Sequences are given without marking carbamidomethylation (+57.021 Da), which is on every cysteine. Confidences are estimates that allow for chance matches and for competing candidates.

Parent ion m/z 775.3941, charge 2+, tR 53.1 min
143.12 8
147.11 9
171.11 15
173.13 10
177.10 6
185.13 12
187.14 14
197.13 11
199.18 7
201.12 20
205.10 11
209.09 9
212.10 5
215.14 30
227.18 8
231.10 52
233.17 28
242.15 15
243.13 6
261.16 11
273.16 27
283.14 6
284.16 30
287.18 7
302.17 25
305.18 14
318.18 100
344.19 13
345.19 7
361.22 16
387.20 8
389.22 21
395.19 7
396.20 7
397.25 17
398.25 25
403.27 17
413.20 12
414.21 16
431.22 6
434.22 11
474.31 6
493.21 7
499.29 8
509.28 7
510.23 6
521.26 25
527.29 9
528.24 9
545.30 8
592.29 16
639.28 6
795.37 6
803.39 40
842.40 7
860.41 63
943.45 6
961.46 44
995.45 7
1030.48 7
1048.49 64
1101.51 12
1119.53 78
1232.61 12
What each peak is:
* 147.11 = y1 +K
* 305.18 = y3 +SA
* 434.22 = y4 +E
* 521.26 = y5 +S
* 592.29 = y6 +A
* 803.39 = y8 +PN
* 860.41 = y9 +G
* 961.46 = y10 +T
* 1048.49 = y11 +S
* 1119.53 = y12 +A
* 1232.61 = y13 +I
* 171.11 = b2 +LG
* 318.18 = b3 +F
* 201.12 = y2-NH3
* 842.40 = y9-H2O
* 943.45 = y10-H2O
* 1030.48 = y11-H2O
* 1101.51 = y12-H2O
* 143.12 = a2
* 177.10 = internal-GF-CO
* 185.13 = internal-IA
* 205.10 = internal-GF
* 212.10 = internal-PN
* 233.17 = internal-FI-CO
* 261.16 = internal-FI
* 283.14 = internal-PNA
* 389.22 = internal-GFIA
First choice: LGFIASTGPNASESAK
Match confidence: 99%
Molecular formula: C67H108N18O24; Theoretical neutral mass: 1548.7784 Da; Precursor error: -3.1 ppm; Share of listed intensity explained: 58%; Backbone bonds with an ion: 12 of 15; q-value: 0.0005; Protein: protein-glutamine gamma-glutamyltransferase (TGM3, F6YMM5); Protein's organism: Equus caballus; Precursor neutral mass: 1548.774 Da; Order taken from the database: L1-G2, P9-N10, S14-A15

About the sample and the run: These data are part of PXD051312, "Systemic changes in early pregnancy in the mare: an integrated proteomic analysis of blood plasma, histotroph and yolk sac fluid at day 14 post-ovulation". The sample was obtained from Equus caballus. Proteolytic enzyme: trypsin. MS2 fragmentation method: HCD.